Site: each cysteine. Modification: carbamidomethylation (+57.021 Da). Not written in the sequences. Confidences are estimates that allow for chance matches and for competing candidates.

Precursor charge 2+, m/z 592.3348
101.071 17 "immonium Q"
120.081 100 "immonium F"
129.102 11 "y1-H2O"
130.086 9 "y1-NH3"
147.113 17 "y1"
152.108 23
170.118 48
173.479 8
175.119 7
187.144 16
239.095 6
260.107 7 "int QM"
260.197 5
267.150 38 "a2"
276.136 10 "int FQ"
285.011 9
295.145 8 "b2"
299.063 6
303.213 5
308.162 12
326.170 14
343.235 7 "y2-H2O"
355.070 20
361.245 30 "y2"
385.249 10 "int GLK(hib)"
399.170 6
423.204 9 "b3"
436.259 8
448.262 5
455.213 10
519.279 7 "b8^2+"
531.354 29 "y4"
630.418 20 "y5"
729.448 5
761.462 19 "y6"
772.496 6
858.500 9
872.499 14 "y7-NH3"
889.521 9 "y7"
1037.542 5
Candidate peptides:
- FFQMVGLK(hib)K (probable, 90%)
Formula: C57H90N12O13S
Precursor mass error: +6.7 ppm
Bonds covered: 6 of 8
Protein: Parvalbumin alpha (Pvalb, P32848)
Position in protein: 30-38
Protein's organism: Mus musculus

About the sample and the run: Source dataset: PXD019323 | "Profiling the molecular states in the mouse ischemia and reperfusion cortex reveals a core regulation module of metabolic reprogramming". Taxon: Mus musculus. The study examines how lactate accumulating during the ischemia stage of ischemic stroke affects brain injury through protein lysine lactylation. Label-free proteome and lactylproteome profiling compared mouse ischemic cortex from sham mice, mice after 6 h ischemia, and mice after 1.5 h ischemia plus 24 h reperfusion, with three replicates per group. The proteins underwent trypsin digestion. Mass spectrometer Q Exactive Plus, fragmentation HCD.